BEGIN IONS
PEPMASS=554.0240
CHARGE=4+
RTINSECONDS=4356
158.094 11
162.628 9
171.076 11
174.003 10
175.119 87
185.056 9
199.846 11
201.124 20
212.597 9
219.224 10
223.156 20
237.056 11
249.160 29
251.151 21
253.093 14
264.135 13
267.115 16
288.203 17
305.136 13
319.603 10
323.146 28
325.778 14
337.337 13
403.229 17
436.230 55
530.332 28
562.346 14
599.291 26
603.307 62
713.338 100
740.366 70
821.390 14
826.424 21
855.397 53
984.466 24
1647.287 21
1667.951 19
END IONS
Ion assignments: 158.094 = a(2), 175.119 = y(1), 223.156 = int. HL-CO, 251.151 = int. HL, 253.093 = int. DH, 305.136 = b(3)-H2O, 323.146 = b(3), 403.229 = y(3), 436.230 = b(4), 599.291 = b(5), 603.307 = y(5), 713.338 = b(6), 740.366 = y(6), 826.424 = b(7), 855.397 = y(7)
Best candidate: NAHLYNLQYLQDHAELDR - very high
PTMs: none; Calculated monoisotopic mass: 2212.0661 Da; Precursor mass error: +0.3 ppm; Explained intensity: 64%; Backbone bonds with an ion: 10 of 17; Taxon: Helicobacter pylori

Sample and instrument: Conditions of this sample: organism: Helicobacter pylori. The sample was digested using trypsin.